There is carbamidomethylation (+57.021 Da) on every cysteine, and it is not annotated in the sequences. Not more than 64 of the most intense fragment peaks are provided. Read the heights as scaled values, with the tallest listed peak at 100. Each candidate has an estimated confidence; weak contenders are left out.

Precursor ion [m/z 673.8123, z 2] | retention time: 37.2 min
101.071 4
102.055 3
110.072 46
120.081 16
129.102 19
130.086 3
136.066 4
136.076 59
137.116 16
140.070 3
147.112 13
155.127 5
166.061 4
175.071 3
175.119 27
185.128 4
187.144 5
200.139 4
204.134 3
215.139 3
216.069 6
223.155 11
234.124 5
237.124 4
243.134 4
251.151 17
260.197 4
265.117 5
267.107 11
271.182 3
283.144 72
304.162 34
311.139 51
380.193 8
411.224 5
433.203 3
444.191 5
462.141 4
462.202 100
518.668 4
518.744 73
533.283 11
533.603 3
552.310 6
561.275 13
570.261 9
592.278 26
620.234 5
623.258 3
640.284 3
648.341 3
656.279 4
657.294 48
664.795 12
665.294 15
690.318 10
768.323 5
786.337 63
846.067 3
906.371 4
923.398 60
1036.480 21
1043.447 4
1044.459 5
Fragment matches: 175.119 [y1 +R] | 304.162 [y2 +E] | 433.203 [y3 +E] | 570.261 [y4 +H] | 657.294 [y5 +S] | 786.337 [y6 +Q[+0.9840]] | 923.398 [y7 +H] | 462.202 [y7++] | 1036.480 [y8 +L] | 518.744 [y8++] | 592.278 [y9++ +F] | 311.139 [b2 +YF] | 690.318 [b5 +LHQ[+0.9840]] | 1043.447 [b8 +SHE] | 768.323 [y6-H2O] | 906.371 [y7-NH3] | 283.144 [a2] | 665.294 [prec-NH3++] | 223.155 [LH-CO internal] | 251.151 [LH internal] | 267.107 [HQ[+0.9840] internal] | 380.193 [LHQ[+0.9840] internal] | 102.055 [imm(E)] | 110.072 [imm(H)] | 120.081 [imm(F)] | 136.076 [imm(Y)] | 1044.459 [b8 iso1]
Possible identities:
  YFLHQ[+0.9840]SHEER - secure, 99%
Mods: deamidation on Q5 | Mass error: +3.7 ppm | Share of listed intensity explained: 80% | Protein's organism: Homo sapiens | Observed mass: 1345.610 Da

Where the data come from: Organism(s): Homo sapiens. Experimental condition: material: formalin-fixed paraffin-embedded tumor tissue; clinical group: diffuse large B-cell lymphoma; mixed: patient tumor and super-SILAC cell line standard; extract: tryptic peptides, strong anion exchange fractionation. enzyme=trypsin. Fragmentation mode: HCD.